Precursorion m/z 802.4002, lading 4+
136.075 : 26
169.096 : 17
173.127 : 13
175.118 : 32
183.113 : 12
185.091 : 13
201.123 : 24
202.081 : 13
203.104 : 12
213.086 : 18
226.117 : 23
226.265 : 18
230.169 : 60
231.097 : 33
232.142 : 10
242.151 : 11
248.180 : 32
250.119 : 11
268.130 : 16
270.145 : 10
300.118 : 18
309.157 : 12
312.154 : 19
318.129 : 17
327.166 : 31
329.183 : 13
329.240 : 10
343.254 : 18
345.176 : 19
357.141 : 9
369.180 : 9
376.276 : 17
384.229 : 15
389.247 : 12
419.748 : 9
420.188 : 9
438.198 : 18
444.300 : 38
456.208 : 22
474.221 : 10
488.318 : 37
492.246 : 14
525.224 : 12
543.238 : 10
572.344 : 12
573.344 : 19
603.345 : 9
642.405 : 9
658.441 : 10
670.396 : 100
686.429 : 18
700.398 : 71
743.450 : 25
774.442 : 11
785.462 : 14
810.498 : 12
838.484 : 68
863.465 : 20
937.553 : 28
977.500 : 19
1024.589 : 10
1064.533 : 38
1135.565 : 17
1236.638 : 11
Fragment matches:
175.118: y1 +R
389.247: y3 +LT
488.318: y4 +V
603.345: y5 +D
700.398: y6 +P
863.465: y7 +Y
977.500: y8 +N
1064.533: y9 +S
1135.565: y10 +A
343.254: b1 +[TMT6plex]-I
444.300: b2 +T
670.396: b4 +PE
838.484: b6 +PA
937.553: b7 +V
1024.589: b8 +S
642.405: a4
169.096: int PA
185.091: int PS
202.081: int SN
203.104: int TT
213.086: int PD
231.097: int TE
312.154: int PDV
474.221: int PSTTS
136.075: imm Y
230.169: tag ion
Peptide call: [TMT6plex]-ITPEPAVSNTEEPSTTSTASNYPDVLTR
Confidence: near certain, 99%
Chemical formula: C134[13C]4H221N34[15N]O52; Calculated monoisotopic mass: 3205.5829 Da; Precursor error: -3.5 ppm; Intensity explained: 56%; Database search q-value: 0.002; Protein: Nuclear pore complex protein Nup153 (NUP153, P49790); Species: Homo sapiens; Neutral mass: 3205.572 Da; Residues the ladder does not order: P3-E4, P5-A6, N9-T18, L26-T27

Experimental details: The sample was sourced from Homo sapiens. Experimental condition: strain: SaOS-2; material: osteosarcoma cells; tmt mix: MST4 overexpression and empty vector control, three replicates each. Protease for the digest: trypsin. Tandem mass spectra were obtained on Orbitrap Fusion by means of HCD fragmentation.